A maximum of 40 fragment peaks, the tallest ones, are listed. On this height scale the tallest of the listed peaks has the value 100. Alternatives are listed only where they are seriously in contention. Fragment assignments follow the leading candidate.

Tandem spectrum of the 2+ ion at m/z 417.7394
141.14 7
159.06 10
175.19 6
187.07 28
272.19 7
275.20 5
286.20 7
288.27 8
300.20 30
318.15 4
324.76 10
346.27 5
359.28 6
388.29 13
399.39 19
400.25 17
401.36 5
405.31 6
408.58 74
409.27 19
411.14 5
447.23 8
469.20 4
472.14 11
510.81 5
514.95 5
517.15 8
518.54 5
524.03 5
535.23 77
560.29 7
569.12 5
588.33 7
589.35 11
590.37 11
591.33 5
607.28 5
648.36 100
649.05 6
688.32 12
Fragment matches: 159.06 [a2] | 187.07 [b2] | 272.19 [a3] | 275.20 [y2] | 300.20 [b3] | 324.76 [y5²⁺] | 388.29 [y3] | 408.58 [prec-H2O²⁺] | 447.23 [b4] | 535.23 [y4] | 560.29 [b5] | 648.36 [y5] | 688.32 [b6]
Sequences that fit:
  GELFLQK	75%

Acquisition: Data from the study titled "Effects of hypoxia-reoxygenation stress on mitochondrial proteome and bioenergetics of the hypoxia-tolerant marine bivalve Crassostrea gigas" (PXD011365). This one is from Magallana gigas. The sample: material: gill mitochondria; extract: phosphoprotein-enriched mitochondrial proteins. Protease: trypsin. Low-resolution MS/MS; allow 0.5 m/z on fragment masses.